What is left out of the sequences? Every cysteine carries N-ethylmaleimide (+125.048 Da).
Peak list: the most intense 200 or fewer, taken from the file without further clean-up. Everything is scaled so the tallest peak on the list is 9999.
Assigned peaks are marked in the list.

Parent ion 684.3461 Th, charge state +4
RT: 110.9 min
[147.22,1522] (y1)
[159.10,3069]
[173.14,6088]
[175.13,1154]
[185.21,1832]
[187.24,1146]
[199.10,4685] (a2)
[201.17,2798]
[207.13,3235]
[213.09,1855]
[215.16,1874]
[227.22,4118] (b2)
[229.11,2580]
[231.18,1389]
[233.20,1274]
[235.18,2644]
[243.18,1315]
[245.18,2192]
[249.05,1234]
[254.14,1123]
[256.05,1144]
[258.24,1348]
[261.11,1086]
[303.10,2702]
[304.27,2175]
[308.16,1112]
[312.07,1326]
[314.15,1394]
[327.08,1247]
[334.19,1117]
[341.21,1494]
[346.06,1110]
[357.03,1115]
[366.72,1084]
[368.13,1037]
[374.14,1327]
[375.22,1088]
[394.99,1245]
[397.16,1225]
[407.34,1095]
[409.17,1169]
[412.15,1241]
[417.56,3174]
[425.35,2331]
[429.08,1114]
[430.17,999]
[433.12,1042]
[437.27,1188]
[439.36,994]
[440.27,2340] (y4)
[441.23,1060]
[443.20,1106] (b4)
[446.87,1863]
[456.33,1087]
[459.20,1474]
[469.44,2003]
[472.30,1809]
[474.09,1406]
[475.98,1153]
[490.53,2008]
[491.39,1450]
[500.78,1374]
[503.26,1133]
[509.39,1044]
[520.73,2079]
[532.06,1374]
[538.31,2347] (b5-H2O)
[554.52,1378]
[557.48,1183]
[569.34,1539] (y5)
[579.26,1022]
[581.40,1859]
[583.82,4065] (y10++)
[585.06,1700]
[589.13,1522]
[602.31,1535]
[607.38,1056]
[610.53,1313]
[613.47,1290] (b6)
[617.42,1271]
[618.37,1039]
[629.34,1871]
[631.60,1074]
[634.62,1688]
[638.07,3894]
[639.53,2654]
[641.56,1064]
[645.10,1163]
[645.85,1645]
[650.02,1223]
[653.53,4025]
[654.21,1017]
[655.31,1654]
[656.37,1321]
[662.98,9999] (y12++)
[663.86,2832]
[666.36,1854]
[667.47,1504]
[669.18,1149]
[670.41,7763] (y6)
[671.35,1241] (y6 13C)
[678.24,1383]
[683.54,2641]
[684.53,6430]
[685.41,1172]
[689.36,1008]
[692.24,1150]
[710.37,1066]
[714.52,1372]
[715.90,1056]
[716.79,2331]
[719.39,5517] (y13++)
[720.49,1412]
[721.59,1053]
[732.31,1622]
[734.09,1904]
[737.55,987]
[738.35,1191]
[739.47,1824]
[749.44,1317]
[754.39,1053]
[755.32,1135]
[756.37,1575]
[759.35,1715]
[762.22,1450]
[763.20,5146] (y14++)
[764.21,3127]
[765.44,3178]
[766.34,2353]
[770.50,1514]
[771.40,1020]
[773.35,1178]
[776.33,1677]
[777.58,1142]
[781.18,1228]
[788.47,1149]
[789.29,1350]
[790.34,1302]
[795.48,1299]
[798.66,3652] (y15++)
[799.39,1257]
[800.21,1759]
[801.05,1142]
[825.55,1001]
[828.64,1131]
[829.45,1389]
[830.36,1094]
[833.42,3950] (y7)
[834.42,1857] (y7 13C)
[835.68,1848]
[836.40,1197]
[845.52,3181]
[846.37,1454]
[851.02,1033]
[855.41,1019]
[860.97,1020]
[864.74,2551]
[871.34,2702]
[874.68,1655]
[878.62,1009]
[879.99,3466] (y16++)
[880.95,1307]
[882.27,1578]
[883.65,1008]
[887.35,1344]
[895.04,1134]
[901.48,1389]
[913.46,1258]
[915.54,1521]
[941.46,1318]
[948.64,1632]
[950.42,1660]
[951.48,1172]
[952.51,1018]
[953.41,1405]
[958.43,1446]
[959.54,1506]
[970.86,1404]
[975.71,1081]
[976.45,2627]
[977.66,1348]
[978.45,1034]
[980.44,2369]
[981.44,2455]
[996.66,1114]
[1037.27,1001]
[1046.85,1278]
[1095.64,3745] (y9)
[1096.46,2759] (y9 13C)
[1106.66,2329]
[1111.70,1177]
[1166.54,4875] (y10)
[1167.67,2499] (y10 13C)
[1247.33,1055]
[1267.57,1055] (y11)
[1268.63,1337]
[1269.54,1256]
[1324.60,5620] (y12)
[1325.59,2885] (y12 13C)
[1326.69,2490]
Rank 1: LLESLGYSLYASLGTADFYTEHGVK (very strong)
Mods: none
Elemental formula: C126H188N28O40
Calculated monoisotopic mass: 2733.3538 Da
Mass error: +0.6 ppm
Bond coverage: 16 of 24
Measured neutral mass: 2733.355 Da

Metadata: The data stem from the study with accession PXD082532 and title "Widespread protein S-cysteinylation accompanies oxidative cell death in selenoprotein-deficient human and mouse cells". Species in the dataset: Homo sapiens and Mus musculus. The sample: extract: in-gel tryptic digest. Protease used: trypsin. Mass spectrometer: Orbitrap Fusion Lumos. Fragmentation method: HCD. Fragment masses are of low resolution, good to about 0.5 m/z.